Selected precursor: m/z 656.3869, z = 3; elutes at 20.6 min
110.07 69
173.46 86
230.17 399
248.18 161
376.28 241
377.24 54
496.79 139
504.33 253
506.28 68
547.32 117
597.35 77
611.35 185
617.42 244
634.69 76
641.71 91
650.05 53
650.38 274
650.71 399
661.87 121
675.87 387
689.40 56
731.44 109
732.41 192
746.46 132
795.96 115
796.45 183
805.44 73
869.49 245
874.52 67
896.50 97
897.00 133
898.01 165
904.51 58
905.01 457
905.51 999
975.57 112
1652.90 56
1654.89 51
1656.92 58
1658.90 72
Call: (+229.16)-FEK(+229.16)ETQELQK(+229.16) (prob. 0.99)
Modifications: a TMT 6/10/11-plex tag on the N-terminus, a TMT 6/10/11-plex tag on K3 and a TMT 6/10/11-plex tag on K10
Formula: C80[13C]12H150N17[15N]3O26
Calculated mass: 1966.1344 Da
Precursor mass error: +2.3 ppm
Bonds covered: 8 of 9
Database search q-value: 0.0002
Protein match: Dynein regulatory complex subunit 7 (DRC7, Q8IY82)
Precursor neutral mass: 1966.139 Da
Ion assignments: 230.17 [cleaved tag] | 376.28 [y1] | 377.24 [b1] | 496.79 [b4²⁺] | 504.33 [y2] | 506.28 [b2] | 547.32 [b5²⁺] | 611.35 [b6²⁺] | 617.42 [y3] | 650.38 [prec-H2O³⁺] | 650.71 [prec-NH3³⁺] | 675.87 [b7²⁺] | 731.44 [y8²⁺] | 732.41 [b8²⁺] | 746.46 [y4] | 795.96 [y9²⁺] | 796.45 [b9²⁺] | 874.52 [y5] | 975.57 [y6]

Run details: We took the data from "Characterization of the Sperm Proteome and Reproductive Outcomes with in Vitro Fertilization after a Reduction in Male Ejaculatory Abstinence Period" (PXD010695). The sample under study is from Homo sapiens. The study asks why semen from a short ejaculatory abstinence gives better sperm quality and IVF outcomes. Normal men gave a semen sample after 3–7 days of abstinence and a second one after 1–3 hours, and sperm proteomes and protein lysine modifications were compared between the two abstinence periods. Sample conditions: material: sperm from semen; clinical group: normal. Digestion of the proteins employed trypsin. Fragmentation was carried out by HCD, with Orbitrap Fusion as the instrument.